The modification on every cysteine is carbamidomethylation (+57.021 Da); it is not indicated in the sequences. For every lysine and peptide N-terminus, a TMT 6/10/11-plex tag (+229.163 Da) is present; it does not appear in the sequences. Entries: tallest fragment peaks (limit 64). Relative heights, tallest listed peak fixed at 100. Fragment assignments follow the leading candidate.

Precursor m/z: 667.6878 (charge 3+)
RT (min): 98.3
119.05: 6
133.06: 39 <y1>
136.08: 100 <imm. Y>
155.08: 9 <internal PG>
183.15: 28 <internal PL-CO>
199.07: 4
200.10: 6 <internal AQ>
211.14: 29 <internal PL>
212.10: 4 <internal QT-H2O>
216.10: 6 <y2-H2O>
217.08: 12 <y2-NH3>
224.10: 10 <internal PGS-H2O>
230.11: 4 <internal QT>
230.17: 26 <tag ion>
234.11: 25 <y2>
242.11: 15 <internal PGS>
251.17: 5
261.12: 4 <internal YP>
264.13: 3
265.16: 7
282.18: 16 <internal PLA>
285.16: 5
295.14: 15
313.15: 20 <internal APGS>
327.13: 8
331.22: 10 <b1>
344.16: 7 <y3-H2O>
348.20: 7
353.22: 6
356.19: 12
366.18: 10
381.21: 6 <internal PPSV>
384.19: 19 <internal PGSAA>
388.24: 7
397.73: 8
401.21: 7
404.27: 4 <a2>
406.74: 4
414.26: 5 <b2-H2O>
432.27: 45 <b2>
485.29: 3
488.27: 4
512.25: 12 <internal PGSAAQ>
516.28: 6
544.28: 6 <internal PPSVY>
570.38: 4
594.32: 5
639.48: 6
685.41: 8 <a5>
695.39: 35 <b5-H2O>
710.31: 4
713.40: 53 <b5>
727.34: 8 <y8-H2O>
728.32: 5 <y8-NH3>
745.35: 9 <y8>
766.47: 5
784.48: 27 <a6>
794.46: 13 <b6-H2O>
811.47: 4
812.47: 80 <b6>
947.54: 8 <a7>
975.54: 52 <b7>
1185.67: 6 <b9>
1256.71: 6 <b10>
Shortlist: {"TTPPSVYPLAPGSAAQTN": "confident, 99%"}
Modifications: only the fixed ones | Elemental formula: C86[13C]4H142N21[15N]O29 | Mass error: -0.1 ppm | Order not shown by the fragments: P3-S5, P8-L9, P11-Q16

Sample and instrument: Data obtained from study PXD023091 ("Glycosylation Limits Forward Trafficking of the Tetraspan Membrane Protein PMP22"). Source species: Homo sapiens. The sample: strain: HEK293; material: cell lysate; treatment: anti-myc co-immunoprecipitation (PMP22 bait); extract: anti-myc immunoprecipitate; method: TMT 6-plex, MudPIT LC-MS/MS. Peptides were generated by digestion with trypsin. Fragmented by HCD.